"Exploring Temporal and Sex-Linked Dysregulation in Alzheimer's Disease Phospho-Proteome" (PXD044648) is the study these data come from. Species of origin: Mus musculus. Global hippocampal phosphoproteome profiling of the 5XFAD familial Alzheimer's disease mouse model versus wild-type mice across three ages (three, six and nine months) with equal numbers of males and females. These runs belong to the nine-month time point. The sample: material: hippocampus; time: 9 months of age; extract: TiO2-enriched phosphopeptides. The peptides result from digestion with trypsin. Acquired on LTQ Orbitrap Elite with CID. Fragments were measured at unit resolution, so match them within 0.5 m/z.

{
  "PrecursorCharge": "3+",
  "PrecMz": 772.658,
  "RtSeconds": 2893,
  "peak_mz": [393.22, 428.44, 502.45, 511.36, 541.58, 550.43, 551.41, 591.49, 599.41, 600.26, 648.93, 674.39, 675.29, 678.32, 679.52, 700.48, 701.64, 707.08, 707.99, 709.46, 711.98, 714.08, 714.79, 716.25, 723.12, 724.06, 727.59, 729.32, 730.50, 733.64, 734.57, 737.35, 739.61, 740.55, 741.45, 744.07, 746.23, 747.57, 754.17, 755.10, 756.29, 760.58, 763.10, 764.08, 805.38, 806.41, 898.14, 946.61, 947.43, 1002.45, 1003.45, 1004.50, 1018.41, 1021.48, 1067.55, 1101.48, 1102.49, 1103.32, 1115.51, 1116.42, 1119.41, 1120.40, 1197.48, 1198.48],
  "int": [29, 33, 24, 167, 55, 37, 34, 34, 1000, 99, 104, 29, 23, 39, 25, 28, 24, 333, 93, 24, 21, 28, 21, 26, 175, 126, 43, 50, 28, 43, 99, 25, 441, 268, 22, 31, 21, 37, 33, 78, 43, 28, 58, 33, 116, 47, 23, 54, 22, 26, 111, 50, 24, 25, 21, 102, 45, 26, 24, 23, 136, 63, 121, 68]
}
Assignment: EKS(ph)PPDQSAVPNT(ph)PPST(ph)PVK 55%; EKS(ph)PPDQSAVPNT(ph)PPS(ph)TPVK 25%
The doubt is over which residue is modified.
Observed mass: 2314.952 Da
Fragment matches, assuming the first: b10-H3PO4++ at 511.36, y10++ at 599.41, y11++ at 648.93, b13-H3PO4++ at 707.08, b6-H2O+ at 716.25, p-H3PO4+++ at 739.61, y7+ at 805.38, y7+ iso1 at 806.41, y17++ at 946.61, b9-NH3+ at 1003.45, b9-NH3+ iso1 at 1004.50, b10-H2O+ at 1101.48, b10-H2O+ iso1 at 1102.49, b10+ at 1119.41, b10+ iso1 at 1120.40, y10+ at 1197.48